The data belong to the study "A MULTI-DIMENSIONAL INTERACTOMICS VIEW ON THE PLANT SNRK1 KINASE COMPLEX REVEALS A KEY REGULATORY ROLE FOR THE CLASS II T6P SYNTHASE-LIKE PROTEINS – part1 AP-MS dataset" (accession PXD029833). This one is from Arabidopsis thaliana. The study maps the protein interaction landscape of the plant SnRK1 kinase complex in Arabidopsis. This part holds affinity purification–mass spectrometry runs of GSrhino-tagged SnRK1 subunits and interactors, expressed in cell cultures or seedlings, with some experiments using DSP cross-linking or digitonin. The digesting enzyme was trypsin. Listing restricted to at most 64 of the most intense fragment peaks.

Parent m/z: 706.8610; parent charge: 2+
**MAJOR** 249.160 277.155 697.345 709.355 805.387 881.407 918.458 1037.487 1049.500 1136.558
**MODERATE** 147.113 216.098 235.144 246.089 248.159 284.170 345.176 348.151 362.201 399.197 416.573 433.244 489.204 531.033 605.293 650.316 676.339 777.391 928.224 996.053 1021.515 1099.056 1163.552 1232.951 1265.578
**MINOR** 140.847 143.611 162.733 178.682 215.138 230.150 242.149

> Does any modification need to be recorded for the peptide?
Nope.

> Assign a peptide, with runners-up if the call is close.
#1 LYVGVGDPNVDHK [confident, 99%]

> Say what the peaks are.
147.113 is y1 | 284.170 is y2 | 399.197 is y3 | 709.355 is y6 | 881.407 is y8 | 1037.487 is y10 | 1136.558 is y11 | 650.316 is y12++ | 277.155 is b2 | 433.244 is b4 | 249.160 is a2